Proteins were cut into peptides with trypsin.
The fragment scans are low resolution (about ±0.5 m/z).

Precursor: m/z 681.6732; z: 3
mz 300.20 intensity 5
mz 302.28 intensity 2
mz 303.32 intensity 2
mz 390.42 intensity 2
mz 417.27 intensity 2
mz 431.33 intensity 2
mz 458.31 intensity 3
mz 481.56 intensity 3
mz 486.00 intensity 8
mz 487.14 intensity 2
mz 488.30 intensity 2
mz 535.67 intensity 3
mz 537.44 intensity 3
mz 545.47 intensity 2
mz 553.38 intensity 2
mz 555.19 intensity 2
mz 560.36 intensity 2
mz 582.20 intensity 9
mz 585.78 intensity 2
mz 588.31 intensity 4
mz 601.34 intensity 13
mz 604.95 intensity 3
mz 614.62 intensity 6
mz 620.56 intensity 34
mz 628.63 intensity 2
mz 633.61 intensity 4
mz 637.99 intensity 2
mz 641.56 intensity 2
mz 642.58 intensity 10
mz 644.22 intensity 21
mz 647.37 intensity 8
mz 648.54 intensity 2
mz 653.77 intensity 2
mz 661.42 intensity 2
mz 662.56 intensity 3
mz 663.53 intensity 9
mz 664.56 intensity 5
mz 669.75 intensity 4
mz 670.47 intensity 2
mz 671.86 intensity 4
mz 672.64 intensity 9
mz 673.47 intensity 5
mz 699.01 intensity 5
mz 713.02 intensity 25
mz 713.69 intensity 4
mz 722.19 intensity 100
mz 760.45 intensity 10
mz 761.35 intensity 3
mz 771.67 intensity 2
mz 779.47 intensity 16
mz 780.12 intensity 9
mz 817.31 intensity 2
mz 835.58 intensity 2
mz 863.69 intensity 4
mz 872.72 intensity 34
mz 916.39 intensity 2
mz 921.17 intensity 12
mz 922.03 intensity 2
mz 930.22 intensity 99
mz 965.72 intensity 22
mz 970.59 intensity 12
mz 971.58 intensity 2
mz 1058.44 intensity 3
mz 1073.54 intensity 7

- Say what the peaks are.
  431.33 (y4), 560.36 (y5), 647.37 (y6), 760.45 (y7), 970.59 (y9), 486.00 (y9(2+)), 722.19 (y13(2+)), 779.47 (y14(2+)), 872.72 (y15(2+)), 582.20 (y15(3+)), 930.22 (y16(2+)), 620.56 (y16(3+)), 965.72 (y17(2+)), 644.22 (y17(3+)), 300.20 (b3), 601.34 (b5), 1073.54 (b9), 537.44 (b9(2+)), 642.58 (b11(2+)), 699.01 (b12(2+)), 713.02 (y13-H2O(2+)), 921.17 (y16-H2O(2+)), 458.31 (a4), 648.54 (y6 iso1), 761.35 (y7 iso1), 971.58 (y9 iso1)

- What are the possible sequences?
  - IADWDPHTHPIISEQAGR - very strong

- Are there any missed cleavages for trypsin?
  Missed sites: 0.

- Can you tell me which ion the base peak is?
  The peak at m/z 722.19 belongs to y13(2+), i.e. the last 13 residues (PHTHPIISEQAGR), charge 2+.

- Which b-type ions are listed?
  b3, b5, b9, b11 and b12.

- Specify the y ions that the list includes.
  y4, y5, y6, y7, y9, y13, y14, y15, y16 and y17.